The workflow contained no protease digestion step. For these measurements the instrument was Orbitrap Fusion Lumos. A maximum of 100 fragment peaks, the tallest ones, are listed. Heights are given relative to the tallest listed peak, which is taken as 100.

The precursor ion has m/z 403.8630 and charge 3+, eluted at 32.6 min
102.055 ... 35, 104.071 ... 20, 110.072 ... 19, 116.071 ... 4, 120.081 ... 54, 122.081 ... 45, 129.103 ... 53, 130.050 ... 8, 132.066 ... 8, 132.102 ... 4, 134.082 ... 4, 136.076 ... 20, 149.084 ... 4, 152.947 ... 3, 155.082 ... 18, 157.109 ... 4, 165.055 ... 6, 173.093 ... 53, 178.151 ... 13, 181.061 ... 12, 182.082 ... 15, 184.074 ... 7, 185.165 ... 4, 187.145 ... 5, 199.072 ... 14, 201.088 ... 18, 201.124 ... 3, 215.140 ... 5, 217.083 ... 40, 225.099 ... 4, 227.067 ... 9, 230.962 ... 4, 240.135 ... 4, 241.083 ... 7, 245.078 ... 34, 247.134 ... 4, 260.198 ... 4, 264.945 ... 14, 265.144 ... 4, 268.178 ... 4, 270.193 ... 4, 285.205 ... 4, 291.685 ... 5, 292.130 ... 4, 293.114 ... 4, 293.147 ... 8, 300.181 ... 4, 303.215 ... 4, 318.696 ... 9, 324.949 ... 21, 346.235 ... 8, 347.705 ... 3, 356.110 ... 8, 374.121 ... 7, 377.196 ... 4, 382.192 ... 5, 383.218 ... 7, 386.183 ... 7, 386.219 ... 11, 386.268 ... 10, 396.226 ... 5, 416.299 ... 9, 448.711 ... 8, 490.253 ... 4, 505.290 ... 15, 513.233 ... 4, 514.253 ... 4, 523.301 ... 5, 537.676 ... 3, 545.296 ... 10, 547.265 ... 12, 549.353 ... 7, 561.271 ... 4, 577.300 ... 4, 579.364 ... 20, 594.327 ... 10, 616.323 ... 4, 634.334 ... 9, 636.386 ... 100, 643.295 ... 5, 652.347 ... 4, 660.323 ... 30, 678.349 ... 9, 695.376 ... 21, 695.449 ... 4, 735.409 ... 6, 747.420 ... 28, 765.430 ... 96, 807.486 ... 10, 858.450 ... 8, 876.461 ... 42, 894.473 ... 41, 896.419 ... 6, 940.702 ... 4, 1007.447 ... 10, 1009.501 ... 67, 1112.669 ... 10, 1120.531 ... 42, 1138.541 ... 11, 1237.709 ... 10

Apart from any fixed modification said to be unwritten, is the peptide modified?
No modification to report.

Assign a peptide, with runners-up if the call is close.
AEDEEGYRKL
Conf.: 99%

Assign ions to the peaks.
132.102 (y1 +L), 260.198 (y2 +K), 416.299 (y3 +R), 579.364 (y4 +Y), 636.386 (y5 +G), 318.696 (y5++), 765.430 (y6 +E), 383.218 (y6++), 894.473 (y7 +E), 1009.501 (y8 +D), 1138.541 (y9 +E), 201.088 (b2 +AE), 747.420 (y6-H2O), 876.461 (y7-H2O), 1120.531 (y9-H2O), 173.093 (a2), 356.110 (int. EDE-H2O), 374.121 (int. EDE), 377.196 (int. GYR), 505.290 (int. GYRK), 102.055 (immonium E), 136.076 (immonium Y)

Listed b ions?
b2.